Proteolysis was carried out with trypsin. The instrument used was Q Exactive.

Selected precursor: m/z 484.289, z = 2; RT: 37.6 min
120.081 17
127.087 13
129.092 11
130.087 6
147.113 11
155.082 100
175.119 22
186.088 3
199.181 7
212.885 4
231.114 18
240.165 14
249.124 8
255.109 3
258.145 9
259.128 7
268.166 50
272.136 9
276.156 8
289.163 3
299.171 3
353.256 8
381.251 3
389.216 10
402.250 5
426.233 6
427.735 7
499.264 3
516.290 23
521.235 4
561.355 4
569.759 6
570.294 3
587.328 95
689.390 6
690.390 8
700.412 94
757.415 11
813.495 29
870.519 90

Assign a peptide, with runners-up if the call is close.
PGIIANINR 0.99

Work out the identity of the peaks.
155.082 b2+, 587.328 y5+, 700.412 y6+, 870.519 y8+, 268.166 b3+, 813.495 y7+, 516.290 y4+, 175.119 y1+, 127.087 a2+, 272.136 y2-NH3+, 353.256 a4+, 402.250 y3+, 299.171 int. IAN, 499.264 y4-NH3+, 381.251 b4+, 289.163 y2+, 186.088 int. AN

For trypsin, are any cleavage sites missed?
Missed cleavages: none.

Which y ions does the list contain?
y1, y2, y3, y4, y5, y6, y7 and y8.